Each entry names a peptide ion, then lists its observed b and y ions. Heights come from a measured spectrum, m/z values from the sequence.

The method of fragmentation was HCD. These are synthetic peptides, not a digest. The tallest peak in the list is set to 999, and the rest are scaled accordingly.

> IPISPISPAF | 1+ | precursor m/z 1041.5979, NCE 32
166.0863 = 29 = y1
211.1441 = 540 = b2
237.1234 = 106 = y2
324.2282 = 148 = b3
334.1761 = 999 = y3
411.2602 = 654 = b4
421.2082 = 677 = y4
508.3130 = 372 = b5
534.2922 = 5 = y5
621.3970 = 224 = b6
631.3450 = 476 = y6
708.4291 = 161 = b7
718.3770 = 155 = y7
805.4818 = 11 = b8
876.5189 = 29 = b9
928.5139 = 73 = y9

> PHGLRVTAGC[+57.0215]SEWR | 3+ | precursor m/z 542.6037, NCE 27
175.1190 = 32 = y1
235.1190 = 260 = b2
292.1404 = 8 = b3
361.1983 = 153 = y2
369.1554 = 14 = y5++
381.2245 = 12 = b7++
416.7430 = 15 = b8++
490.2408 = 19 = y3
525.2691 = 32 = b10++
577.2729 = 40 = y4
633.3064 = 67 = b12++
667.8353 = 35 = y11++
696.3461 = 999 = y12++
764.8755 = 330 = y13++
794.3250 = 29 = y6
865.3621 = 21 = y7
966.4098 = 9 = y8
1065.4781 = 11 = y9

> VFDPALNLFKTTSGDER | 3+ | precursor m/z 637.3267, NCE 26
175.1190 = 38 = y1
247.1441 = 218 = b2
304.1616 = 112 = y2
362.1711 = 171 = b3
563.2420 = 40 = y5
634.3175 = 43 = y11++
664.2897 = 14 = y6
690.8595 = 61 = y12++
726.3781 = 49 = y13++
757.3879 = 14 = b7
765.3373 = 58 = y7
774.9045 = 999 = y14++
832.4179 = 963 = y15++
893.4323 = 40 = y8
905.9521 = 289 = y16++
1040.5007 = 41 = y9
1153.5848 = 14 = y10

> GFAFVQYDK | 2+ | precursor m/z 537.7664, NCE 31
147.1128 = 97 = y1
205.0972 = 901 = b2
262.1397 = 132 = y2
276.1343 = 432 = b3
277.1345 = 28 = y4++
326.6687 = 16 = y5++
400.2029 = 34 = y6++
423.2027 = 33 = b4
425.2031 = 404 = y3
435.7214 = 10 = y7++
509.2556 = 7 = y8++
522.2711 = 14 = b5
553.2617 = 351 = y4
652.3301 = 716 = y5
799.3985 = 743 = y6
870.4356 = 999 = y7

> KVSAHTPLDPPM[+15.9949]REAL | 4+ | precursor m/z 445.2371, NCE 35
132.1019 = 899 = y1
203.1390 = 152 = y2
228.1707 = 81 = b2
262.1530 = 220 = b5++
312.6768 = 263 = b6++
318.1627 = 48 = y5++
361.2032 = 106 = b7++
366.6891 = 308 = y6++
386.2398 = 135 = b4
415.2155 = 407 = y7++
417.7452 = 375 = b8++
472.7289 = 43 = y8++
475.2587 = 999 = b9++
488.2827 = 337 = y4
523.2987 = 309 = b5
523.7851 = 54 = b10++
529.2710 = 64 = y9++
577.7974 = 68 = y10++
624.3464 = 438 = b6
635.3181 = 608 = y5
721.3992 = 276 = b7
732.3692 = 815 = y13++
732.3709 = 815 = y6
829.4236 = 211 = y7
834.4832 = 60 = b8
949.5101 = 75 = b9

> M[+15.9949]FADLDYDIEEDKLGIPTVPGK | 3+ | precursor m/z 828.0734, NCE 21
147.1128 = 64 = y1
295.1111 = 435 = b2
301.1870 = 358 = y3
366.1482 = 308 = b3
481.1751 = 126 = b4
505.3239 = 36 = y10++
594.2592 = 123 = b5
598.3559 = 214 = y6
627.3586 = 36 = y12++
709.2861 = 51 = b6
748.4219 = 86 = y14++
768.4614 = 94 = y8
801.3374 = 36 = b13++
805.9354 = 164 = y15++
886.3902 = 48 = b15++
887.4671 = 141 = y16++
942.9323 = 46 = b16++
944.9806 = 368 = y17++
987.3764 = 40 = b8
1001.5226 = 207 = y18++
1059.0360 = 616 = y19++
1091.5166 = 57 = b19++
1094.5546 = 999 = y20++
1168.0889 = 112 = y21++

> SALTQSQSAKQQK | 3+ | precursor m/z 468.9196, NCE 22
147.1128 = 27 = y1
159.0764 = 230 = b2
272.1605 = 73 = b3
275.1714 = 5 = y2
345.2007 = 4 = y6++
373.2082 = 22 = b4
409.2299 = 11 = y7++
452.7460 = 78 = y8++
516.7753 = 206 = y9++
567.2991 = 772 = y10++
623.8411 = 999 = y11++
659.3597 = 68 = y12++
689.3940 = 14 = y6
904.4847 = 19 = y8

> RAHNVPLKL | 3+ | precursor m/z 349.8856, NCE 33
132.1019 = 117 = y1
183.1059 = 289 = b3++
228.1455 = 142 = b2
235.6705 = 54 = y4++
240.1273 = 964 = b4++
260.1969 = 507 = y2
289.6615 = 245 = b5++
338.1879 = 23 = b6++
365.2044 = 999 = b3
373.2809 = 85 = y3
394.7299 = 4 = b7++
470.3337 = 160 = y4
479.2473 = 578 = b4
569.4021 = 6 = y5
578.3157 = 308 = b5
675.3685 = 8 = b6
788.4526 = 20 = b7

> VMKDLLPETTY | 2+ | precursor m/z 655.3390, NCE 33
182.0812 = 764 = y1
231.1162 = 207 = b2
283.1288 = 807 = y2
359.2112 = 51 = b3
384.1765 = 184 = y3
399.2331 = 30 = b7++
463.7544 = 28 = b8++
474.2381 = 293 = b4
513.2191 = 29 = y4
587.3221 = 442 = b5
610.2719 = 930 = y5
700.4062 = 999 = b6
723.3560 = 119 = y6
797.4590 = 82 = b7
926.5016 = 138 = b8
1027.5492 = 126 = b9
1079.5619 = 106 = y9
1128.5969 = 47 = b10
1210.6024 = 26 = y10

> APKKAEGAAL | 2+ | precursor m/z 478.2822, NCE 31
132.1019 = 726 = y1
203.1390 = 999 = y2
341.6978 = 735 = b7++
377.2163 = 868 = b8++
412.7349 = 567 = b9++
442.7636 = 914 = y9++
682.3882 = 260 = b7
753.4254 = 862 = b8
787.4672 = 302 = y8
824.4625 = 587 = b9